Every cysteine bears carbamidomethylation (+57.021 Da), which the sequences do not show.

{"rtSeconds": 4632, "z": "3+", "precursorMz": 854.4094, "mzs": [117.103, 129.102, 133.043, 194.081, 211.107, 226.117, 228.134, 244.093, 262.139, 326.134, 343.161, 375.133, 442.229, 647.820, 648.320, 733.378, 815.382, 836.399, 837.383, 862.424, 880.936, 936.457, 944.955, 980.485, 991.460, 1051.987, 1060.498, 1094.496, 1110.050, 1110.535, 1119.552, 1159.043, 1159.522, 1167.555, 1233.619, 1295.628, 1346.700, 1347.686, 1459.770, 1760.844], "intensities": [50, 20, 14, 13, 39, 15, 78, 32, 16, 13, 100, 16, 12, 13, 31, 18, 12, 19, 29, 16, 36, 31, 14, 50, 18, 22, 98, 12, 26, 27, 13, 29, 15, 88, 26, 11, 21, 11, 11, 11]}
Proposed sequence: VQDVCAQGEDILNKEETQNKDK
Posterior probability: 0.99
Close rivals: n/a
Formula: C104H173N31O42S
Precursor mass error: -0.4 ppm
Intensity explained: 77%
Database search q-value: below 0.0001
Protein match: Spectrin alpha chain, erythrocytic 1 (Spta1, P08032)
Order taken from the database: V1-Q2, G8-D10, T17-K20, D21-K22
Peaks accounted for: y1-H2O = 129.102, imm(C(cam)) = 133.043, b2-NH3 = 211.107, b2 = 228.134, internal-QD = 244.093, y2 = 262.139, b3-NH3 = 326.134, b3 = 343.161, internal-DVC = 375.133, b4 = 442.229, y6 = 733.378, y7 = 862.424, y15^2 = 880.936, y16-NH3^2 = 936.457, y16^2 = 944.955, y17^2 = 980.485, y8 = 991.460, y18-NH3^2 = 1051.987, y18^2 = 1060.498, y19^2 = 1110.050, y9 = 1119.552, y20-NH3^2 = 1159.043, y20^2 = 1167.555, y10 = 1233.619, y11 = 1346.700, y12 = 1459.770, y15 = 1760.844

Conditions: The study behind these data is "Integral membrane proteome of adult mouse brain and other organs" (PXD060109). The specimen is from Mus musculus. Recorded for this sample: genotype: wild type; material: spleen; extract: integral membrane fraction (carbonate-extracted); time: adult. For digestion, trypsin was used.